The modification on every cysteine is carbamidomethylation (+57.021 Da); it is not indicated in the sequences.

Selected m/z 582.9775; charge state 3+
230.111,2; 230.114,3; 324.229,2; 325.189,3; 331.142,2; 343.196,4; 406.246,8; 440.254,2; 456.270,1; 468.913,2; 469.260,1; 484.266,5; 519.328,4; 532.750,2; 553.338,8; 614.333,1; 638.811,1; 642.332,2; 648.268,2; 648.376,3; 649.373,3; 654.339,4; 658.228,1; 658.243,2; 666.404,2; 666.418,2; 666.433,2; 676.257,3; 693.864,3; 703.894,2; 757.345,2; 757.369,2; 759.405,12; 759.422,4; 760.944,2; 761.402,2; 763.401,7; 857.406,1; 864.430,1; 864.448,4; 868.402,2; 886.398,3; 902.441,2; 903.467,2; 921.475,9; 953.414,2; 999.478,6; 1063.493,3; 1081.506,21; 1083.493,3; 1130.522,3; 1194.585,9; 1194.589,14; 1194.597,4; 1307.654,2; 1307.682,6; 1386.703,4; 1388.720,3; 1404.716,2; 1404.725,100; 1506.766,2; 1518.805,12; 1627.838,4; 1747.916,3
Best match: TQIPLLCGTDEIMKK
Chance of being right: 99%
Alternative assignments: n/a
Mods: only the fixed ones | Formula: C75H131N19O24S2 | Theoretical neutral mass: 1745.9056 Da | Precursor mass error: +2.9 ppm | Intensity explained: 69% | Bonds covered: 11 of 14 | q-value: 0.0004 | Protein match: Uncharacterized protein (D1632_17050, A0A3M7L5L1) | Residues: 22-36 | Taxon: Chryseobacterium nematophagum | Precursor neutral mass: 1745.911 Da
Fragment annotation: 1404.73 -> y12 | 1081.51 -> y9 | 759.41 -> y13^2 | 921.48 -> y8 | 1194.59 -> y10 | 553.34 -> b5 | 406.25 -> y3 | 763.40 -> y6 | 1307.68 -> y11 | 1627.84 -> y14-H2O | 519.33 -> y4 | 343.20 -> b3 | 1386.70 -> y12-H2O | 864.45 -> y7 | 654.34 -> y11^2 | 1063.49 -> y9-H2O | 693.86 -> y12-H2O^2 | 230.11 -> b2 | 325.19 -> b3-H2O | 648.38 -> y5 | 903.47 -> y8-H2O | 440.25 -> b4 | 324.23 -> int. IPL | 666.42 -> b6 | 468.91 -> y12^3 | 331.14 -> int. LCG | 532.75 -> y9-NH3^2 | 642.33 -> int. PLLCGT

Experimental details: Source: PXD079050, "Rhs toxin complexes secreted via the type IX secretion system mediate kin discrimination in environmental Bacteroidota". The sample comes from Chryseobacterium nematophagum. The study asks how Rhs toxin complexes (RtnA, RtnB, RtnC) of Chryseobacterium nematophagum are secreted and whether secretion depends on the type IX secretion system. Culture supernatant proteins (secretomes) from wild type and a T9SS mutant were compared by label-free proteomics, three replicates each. The sample: material: culture supernatant (secreted proteins); genotype: wild type; time: overnight culture; extract: TCA precipitation. Peptides were generated by digestion with trypsin. Data acquired on timsTOF HT.